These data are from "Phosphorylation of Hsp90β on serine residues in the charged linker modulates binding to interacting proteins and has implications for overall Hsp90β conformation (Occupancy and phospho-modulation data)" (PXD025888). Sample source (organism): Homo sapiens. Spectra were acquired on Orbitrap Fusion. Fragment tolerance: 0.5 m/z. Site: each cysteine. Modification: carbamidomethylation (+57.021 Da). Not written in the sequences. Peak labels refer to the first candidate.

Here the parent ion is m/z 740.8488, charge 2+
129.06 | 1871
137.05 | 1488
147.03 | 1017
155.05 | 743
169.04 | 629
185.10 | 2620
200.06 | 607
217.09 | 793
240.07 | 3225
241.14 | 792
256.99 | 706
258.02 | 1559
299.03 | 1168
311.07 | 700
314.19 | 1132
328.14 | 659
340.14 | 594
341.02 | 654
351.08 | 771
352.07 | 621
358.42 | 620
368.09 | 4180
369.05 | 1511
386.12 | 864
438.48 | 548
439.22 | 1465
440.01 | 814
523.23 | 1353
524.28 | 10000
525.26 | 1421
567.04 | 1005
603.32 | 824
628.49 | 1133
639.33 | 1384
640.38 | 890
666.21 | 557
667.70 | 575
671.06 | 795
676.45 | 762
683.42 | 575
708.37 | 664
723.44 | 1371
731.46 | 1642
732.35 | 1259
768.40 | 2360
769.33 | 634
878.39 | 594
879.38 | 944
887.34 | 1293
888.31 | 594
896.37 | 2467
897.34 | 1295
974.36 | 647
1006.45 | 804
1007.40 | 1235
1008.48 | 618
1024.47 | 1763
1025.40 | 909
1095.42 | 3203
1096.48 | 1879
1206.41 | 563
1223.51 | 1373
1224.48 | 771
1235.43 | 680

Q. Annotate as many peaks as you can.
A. y4 = 524.28, b3-H2O = 368.09, b2-H2O = 240.07, y9 = 1095.42, y1 = 185.10, y7 = 896.37, y6 = 768.40, y9 M+1 = 1096.48, y8 = 1024.47, b2 = 258.02, b4-H2O = 439.22, y4 M+1 = 525.26, y5 = 639.33, y10 = 1223.51, y7 M+1 = 897.34, y8-NH3 = 1007.40, y2 = 314.19, y7-NH3 = 879.38, y8 M+1 = 1025.40, b3 = 386.12, y10-H2O^2+ = 603.32, y8-H2O = 1006.45, y10 M+1 = 1224.48, y11^2+ = 676.45, y6 M+1 = 769.33, y8-NH3 M+1 = 1008.48, y7-H2O = 878.39

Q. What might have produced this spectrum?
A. EQQAQQEDPIER(+10)
Confidence: 99%

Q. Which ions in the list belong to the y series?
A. y1, y2, y4, y5, y6, y7, y8, y9, y10 and y11.

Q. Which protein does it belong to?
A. Rab GTPase-activating protein 1 (RABGAP1, Q9Y3P9), residues 826 to 837.

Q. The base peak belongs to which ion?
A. m/z: 524.28 | Ion: y4 | Description: the last 4 residues (PIER), charge 1+

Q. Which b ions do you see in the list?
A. b2 and b3.